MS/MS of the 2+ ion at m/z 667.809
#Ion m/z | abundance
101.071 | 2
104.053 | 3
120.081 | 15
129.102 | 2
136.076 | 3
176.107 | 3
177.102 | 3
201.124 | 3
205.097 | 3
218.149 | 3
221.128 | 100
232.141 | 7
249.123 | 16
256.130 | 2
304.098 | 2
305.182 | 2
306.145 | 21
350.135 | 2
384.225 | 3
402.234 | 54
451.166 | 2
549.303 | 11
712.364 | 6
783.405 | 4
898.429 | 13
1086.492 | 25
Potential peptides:
* TFGMDAYFPSAK, 99%
Monoisotopic mass: 1333.6013 Da | Matched intensity: 96% | Backbone bonds with an ion: 9 of 11
Fragment matches:
imm(M): 104.053
imm(F): 120.081
y1-18: 129.102
imm(Y): 136.076
int(FG-28): 177.102
y2-17: 201.124
int(FG): 205.097
y2: 218.149
a2: 221.128
b2: 249.123
int(PSA): 256.130
int(GMD): 304.098
y3: 305.182
b3: 306.145
int(DAY): 350.135
y4-18: 384.225
y4: 402.234
int(FGMD): 451.166
y5: 549.303
y6: 712.364
y7: 783.405
y8: 898.429
y10: 1086.492

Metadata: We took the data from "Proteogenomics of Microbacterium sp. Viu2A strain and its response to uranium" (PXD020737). Biological source: Microbacterium sp. Recorded for this sample: strain: Viu2A. Enzyme: trypsin. Measurements were performed with Q Exactive HF as the instrument.